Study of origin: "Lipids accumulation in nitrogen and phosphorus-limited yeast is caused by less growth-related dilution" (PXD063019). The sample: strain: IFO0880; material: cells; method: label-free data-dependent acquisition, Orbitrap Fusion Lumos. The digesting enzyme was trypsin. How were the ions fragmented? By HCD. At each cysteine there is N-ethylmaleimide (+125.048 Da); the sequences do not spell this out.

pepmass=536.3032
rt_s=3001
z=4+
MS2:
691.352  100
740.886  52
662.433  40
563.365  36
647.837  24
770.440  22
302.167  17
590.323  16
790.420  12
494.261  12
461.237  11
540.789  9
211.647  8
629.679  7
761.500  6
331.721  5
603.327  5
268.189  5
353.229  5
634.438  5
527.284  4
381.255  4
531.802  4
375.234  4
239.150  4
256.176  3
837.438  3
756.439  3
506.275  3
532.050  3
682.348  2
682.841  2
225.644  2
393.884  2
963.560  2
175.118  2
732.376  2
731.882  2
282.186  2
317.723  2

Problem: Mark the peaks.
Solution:
| m/z | ion |
|---|---|
| 175.118 | y1 |
| 225.644 | b4^2 |
| 239.150 | b2-NH3 |
| 256.176 | b2 |
| 282.186 | b5^2 |
| 302.167 | y5^2 |
| 331.721 | b6^2 |
| 353.229 | b3 |
| 375.234 | y3 |
| 381.255 | b7^2 |
| 393.884 | y10^3 |
| 461.237 | y12^3 |
| 494.261 | y13^3 |
| 506.275 | y4 |
| 527.284 | y14^3 |
| 531.802 | precursor-H2O^4 |
| 532.050 | precursor-NH3^4 |
| 540.789 | y9^2 |
| 563.365 | b5 |
| 590.323 | y10^2 |
| 603.327 | y5 |
| 629.679 | y17^3 |
| 634.438 | a6 |
| 647.837 | y11^2 |
| 662.433 | b6 |
| 682.348 | y12-H2O^2 |
| 682.841 | y12-NH3^2 |
| 691.352 | y12^2 |
| 731.882 | y13-H2O^2 |
| 732.376 | y13-NH3^2 |
| 740.886 | y13^2 |
| 761.500 | b7 |
| 770.440 | b14^2 |
| 790.420 | y14^2 |
| 837.438 | y7 |
| 963.560 | b9 |

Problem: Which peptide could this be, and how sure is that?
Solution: VRPPIVVSDVSRPHPMTVR, 99%

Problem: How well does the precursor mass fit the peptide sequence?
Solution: Theory gives m/z 536.3046; the error is then -2.5 ppm.

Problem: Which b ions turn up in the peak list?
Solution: b2, b3, b4, b5, b6, b7, b9 and b14.